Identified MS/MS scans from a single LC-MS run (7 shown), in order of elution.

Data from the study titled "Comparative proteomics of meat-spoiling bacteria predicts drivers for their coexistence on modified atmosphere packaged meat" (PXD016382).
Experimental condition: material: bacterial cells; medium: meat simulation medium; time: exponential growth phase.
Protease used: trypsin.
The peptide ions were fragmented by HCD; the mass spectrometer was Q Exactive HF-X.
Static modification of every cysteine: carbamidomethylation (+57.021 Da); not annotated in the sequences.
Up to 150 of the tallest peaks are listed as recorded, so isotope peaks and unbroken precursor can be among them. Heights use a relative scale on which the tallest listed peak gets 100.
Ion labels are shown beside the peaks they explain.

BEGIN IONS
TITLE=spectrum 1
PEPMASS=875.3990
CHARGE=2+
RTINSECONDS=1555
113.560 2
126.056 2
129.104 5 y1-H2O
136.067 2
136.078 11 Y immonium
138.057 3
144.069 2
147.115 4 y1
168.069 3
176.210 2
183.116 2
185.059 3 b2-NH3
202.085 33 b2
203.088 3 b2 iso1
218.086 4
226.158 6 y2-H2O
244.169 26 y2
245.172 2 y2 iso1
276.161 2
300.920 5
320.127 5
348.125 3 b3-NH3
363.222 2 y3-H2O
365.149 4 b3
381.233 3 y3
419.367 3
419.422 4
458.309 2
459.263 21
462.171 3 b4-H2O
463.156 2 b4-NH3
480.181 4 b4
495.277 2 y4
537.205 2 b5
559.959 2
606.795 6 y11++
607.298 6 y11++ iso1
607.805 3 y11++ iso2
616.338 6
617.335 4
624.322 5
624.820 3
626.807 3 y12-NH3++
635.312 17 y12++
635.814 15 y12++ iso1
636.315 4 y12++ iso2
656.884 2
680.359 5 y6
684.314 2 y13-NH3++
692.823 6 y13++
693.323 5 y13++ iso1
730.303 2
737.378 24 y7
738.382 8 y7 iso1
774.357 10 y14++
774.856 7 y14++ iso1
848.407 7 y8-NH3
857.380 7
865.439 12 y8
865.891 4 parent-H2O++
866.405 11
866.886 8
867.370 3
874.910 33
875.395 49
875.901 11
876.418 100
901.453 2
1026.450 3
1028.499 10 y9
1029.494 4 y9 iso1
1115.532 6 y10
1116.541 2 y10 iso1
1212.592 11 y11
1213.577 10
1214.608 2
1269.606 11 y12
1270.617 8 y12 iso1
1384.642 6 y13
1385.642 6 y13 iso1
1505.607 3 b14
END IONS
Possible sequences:
* SNYDGPSYQGGQNHPK isolated at M+1	99%

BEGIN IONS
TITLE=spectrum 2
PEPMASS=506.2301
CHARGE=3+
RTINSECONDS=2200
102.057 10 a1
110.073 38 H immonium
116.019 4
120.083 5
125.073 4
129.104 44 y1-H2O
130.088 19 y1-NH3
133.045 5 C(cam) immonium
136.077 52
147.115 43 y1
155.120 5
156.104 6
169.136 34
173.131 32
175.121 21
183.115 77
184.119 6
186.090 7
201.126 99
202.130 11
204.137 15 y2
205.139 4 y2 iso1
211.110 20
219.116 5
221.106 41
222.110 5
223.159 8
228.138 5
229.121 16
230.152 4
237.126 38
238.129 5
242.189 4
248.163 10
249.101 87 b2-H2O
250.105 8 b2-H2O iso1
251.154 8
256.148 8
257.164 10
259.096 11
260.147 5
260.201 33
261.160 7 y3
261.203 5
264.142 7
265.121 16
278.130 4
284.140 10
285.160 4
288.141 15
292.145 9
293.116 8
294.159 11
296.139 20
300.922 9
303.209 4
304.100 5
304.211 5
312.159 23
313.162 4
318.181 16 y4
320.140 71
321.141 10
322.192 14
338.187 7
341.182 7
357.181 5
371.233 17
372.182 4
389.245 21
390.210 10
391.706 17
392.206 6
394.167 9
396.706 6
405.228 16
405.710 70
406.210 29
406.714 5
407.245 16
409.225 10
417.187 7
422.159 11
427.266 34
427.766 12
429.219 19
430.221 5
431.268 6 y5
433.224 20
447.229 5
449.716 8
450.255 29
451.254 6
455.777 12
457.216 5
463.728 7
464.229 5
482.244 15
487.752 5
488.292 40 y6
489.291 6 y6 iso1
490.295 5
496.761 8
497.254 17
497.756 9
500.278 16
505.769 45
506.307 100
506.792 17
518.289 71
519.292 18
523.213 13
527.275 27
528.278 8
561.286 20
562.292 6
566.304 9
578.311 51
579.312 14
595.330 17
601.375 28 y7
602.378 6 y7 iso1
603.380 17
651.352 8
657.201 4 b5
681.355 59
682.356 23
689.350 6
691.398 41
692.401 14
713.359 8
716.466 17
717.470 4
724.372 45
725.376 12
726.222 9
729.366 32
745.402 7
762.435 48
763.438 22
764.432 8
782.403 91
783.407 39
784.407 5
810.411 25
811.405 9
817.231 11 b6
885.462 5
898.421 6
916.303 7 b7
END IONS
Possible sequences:
* EHN[+0.9840]CDCVIGLGGGK	85%
* something unlisted	15%

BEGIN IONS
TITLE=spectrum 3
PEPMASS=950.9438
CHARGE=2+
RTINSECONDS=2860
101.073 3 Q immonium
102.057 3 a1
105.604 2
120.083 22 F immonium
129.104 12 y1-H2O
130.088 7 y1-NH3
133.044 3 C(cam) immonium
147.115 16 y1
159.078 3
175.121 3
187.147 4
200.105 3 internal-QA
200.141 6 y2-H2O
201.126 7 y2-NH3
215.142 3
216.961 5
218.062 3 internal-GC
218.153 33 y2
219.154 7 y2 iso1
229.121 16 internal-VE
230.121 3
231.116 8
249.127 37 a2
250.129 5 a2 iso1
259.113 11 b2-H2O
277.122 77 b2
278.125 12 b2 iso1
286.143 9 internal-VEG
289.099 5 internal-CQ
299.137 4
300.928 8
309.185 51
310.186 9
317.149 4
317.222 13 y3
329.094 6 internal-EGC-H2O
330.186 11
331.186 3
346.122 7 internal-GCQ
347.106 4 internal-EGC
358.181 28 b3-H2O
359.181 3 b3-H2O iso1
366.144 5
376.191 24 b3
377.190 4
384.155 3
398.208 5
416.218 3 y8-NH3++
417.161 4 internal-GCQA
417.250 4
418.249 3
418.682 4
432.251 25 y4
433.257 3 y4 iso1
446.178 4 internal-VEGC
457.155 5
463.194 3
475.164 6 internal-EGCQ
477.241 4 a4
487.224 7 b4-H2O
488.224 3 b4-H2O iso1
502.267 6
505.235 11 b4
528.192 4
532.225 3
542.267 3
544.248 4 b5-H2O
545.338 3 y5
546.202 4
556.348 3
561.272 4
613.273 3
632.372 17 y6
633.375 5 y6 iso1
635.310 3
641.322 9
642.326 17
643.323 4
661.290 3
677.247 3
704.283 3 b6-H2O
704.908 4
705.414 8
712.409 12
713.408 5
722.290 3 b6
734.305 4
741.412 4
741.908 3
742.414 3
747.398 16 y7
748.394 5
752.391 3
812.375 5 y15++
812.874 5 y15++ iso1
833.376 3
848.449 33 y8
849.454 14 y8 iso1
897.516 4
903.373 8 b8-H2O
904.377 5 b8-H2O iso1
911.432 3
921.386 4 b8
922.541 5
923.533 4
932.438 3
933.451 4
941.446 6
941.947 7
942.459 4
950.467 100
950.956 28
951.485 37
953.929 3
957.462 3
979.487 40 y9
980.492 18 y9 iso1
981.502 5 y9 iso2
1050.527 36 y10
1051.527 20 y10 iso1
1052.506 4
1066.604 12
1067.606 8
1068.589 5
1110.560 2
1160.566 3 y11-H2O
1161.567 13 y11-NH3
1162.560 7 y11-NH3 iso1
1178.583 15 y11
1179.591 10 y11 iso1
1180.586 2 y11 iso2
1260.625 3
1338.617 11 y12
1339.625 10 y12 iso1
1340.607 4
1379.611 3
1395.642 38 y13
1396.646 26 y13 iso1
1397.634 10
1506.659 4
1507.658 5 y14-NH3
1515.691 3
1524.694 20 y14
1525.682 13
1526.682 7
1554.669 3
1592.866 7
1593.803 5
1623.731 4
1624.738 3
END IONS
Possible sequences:
* EFVEGCQAMTDSIDVAK isolated at M+1	99%

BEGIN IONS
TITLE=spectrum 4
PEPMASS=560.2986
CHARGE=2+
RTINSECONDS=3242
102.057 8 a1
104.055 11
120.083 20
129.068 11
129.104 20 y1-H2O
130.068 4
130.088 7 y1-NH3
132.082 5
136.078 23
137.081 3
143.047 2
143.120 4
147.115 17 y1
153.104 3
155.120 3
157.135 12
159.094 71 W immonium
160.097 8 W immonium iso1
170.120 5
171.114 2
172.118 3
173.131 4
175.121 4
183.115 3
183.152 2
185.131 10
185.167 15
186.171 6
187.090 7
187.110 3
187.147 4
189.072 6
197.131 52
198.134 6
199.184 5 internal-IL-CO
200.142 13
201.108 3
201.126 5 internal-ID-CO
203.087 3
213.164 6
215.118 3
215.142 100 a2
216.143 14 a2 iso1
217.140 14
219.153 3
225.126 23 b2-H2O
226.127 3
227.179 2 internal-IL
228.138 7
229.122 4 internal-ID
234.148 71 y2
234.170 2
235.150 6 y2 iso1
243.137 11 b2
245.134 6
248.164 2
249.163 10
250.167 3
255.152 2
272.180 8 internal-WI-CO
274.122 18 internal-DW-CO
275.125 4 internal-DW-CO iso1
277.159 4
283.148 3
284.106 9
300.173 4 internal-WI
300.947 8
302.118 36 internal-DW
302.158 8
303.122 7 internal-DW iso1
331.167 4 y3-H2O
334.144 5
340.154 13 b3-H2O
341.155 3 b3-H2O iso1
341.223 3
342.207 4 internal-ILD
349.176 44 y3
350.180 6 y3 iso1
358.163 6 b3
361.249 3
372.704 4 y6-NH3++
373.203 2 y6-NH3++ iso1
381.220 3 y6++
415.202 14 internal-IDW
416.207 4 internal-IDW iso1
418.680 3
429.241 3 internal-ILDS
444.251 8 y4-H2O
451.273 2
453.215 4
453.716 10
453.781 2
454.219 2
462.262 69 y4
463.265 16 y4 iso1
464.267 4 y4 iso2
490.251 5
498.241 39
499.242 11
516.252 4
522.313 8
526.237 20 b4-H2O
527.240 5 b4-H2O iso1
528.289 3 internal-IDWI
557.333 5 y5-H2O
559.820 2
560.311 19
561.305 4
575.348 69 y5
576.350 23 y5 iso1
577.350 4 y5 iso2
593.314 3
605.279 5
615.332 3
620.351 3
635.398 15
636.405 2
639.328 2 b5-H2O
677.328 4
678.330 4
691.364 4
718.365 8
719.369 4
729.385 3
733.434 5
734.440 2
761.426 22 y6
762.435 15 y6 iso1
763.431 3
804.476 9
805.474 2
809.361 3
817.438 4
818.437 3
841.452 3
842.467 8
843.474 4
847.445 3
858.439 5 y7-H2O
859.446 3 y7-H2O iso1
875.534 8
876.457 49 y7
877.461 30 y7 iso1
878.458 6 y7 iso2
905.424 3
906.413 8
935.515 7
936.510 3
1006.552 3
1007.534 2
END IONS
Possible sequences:
* EIDWILDSK isolated at M+1	99%

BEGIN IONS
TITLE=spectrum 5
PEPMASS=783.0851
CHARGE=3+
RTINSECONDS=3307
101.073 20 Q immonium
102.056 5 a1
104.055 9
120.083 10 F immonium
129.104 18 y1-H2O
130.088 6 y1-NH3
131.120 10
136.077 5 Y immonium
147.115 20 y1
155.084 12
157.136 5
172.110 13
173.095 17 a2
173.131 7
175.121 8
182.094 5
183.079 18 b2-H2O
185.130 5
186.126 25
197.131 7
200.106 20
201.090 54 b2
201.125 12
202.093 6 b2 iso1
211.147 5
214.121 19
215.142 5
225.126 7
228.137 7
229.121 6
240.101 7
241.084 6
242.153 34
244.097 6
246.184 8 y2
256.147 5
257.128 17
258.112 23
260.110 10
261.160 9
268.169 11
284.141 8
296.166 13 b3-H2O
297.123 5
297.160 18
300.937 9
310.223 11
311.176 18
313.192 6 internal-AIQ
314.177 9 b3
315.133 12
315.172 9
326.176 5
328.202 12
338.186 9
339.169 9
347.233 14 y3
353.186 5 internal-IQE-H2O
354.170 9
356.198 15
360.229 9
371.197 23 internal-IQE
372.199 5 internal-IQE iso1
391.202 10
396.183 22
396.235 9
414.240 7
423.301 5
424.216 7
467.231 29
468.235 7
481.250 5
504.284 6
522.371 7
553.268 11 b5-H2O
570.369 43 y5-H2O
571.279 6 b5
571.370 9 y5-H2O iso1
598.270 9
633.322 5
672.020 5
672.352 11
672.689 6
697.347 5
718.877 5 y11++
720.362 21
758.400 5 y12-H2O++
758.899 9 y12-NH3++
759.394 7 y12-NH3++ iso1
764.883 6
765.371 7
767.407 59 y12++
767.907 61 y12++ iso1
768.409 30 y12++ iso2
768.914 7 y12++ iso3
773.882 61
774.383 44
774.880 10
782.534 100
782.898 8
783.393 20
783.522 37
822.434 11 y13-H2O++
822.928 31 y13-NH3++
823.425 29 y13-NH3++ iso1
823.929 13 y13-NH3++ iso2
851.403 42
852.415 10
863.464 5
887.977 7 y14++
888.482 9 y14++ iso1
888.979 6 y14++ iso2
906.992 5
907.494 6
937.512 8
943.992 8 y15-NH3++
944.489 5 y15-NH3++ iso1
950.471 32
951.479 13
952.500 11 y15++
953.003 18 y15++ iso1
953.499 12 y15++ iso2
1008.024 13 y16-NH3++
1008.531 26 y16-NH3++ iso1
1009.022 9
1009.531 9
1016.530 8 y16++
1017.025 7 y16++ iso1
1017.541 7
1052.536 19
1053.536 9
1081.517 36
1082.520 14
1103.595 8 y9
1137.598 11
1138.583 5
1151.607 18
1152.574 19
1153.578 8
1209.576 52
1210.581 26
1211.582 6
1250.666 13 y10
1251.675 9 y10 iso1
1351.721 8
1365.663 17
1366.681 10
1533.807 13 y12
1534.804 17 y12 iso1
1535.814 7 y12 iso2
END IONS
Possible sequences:
* EAIQEIQPWFNHTYQITVK isolated at M+2	99%

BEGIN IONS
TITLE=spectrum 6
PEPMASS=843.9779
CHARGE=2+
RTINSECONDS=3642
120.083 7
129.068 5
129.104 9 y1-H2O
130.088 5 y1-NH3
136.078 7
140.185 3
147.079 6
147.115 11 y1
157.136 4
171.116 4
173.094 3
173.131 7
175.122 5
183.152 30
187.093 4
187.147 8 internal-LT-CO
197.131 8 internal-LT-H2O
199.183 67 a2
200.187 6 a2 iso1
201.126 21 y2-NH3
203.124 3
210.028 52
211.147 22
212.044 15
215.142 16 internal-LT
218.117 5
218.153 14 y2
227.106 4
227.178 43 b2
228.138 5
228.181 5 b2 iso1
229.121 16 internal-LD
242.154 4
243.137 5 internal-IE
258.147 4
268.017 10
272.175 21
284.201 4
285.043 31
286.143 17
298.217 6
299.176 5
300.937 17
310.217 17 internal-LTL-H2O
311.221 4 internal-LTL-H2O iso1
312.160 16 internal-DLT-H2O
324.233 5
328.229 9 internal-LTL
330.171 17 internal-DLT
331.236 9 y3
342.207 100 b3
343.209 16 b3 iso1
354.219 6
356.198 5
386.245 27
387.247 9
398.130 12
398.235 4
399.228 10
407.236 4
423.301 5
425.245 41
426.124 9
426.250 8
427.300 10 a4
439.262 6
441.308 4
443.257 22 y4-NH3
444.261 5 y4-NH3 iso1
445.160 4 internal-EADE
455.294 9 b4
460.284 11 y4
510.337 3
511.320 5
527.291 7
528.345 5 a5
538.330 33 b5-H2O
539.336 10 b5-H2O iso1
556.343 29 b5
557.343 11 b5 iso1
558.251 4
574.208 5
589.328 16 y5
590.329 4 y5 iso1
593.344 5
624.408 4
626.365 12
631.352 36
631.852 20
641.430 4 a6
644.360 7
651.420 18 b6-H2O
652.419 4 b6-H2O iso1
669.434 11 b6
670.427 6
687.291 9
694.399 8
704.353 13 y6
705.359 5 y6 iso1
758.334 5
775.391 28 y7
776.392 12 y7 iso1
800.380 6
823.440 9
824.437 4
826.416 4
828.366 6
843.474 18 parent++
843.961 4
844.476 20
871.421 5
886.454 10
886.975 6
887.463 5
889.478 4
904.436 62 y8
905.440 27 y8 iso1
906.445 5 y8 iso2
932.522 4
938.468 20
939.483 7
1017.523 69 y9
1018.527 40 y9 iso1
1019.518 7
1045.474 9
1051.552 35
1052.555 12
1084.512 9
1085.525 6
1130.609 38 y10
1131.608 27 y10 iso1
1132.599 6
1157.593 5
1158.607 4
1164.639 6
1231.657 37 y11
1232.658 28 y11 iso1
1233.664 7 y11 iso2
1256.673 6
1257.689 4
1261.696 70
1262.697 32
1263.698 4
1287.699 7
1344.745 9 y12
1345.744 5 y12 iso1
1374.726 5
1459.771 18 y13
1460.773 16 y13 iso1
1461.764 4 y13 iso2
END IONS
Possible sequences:
* LLDLTLIEADEELAK isolated at M+1	99%

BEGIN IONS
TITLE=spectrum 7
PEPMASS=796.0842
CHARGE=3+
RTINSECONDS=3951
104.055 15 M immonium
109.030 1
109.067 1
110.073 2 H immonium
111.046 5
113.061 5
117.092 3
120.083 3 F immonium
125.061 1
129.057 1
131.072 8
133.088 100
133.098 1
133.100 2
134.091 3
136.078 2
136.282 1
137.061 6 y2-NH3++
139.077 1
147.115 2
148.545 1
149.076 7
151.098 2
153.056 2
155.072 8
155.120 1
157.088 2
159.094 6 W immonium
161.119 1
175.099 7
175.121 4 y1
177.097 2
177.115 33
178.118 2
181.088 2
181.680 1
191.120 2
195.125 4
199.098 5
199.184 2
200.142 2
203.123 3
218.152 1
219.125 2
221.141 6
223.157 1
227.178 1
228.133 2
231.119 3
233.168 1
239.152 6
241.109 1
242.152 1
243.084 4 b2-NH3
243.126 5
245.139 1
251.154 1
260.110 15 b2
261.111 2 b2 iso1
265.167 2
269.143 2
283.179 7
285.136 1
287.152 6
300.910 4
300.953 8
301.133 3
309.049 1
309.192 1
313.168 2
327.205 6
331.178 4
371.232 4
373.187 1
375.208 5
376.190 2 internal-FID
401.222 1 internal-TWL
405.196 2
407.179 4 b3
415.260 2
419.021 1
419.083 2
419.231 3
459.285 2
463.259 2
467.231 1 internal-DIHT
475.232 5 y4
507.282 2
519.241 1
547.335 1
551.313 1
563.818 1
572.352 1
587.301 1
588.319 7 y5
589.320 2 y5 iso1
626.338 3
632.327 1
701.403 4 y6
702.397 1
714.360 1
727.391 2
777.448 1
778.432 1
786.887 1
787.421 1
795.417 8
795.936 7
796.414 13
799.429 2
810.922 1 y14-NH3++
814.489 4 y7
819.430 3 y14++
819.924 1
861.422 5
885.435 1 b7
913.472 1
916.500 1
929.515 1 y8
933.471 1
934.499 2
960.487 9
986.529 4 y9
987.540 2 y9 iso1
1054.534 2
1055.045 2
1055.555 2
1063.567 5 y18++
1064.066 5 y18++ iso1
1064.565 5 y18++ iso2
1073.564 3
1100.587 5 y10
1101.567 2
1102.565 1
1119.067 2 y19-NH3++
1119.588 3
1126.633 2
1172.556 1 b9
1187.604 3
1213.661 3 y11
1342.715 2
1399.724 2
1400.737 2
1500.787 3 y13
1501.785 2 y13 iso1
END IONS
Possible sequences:
* MQFIDIHTWLNGDLLLNADR isolated at M+1	99%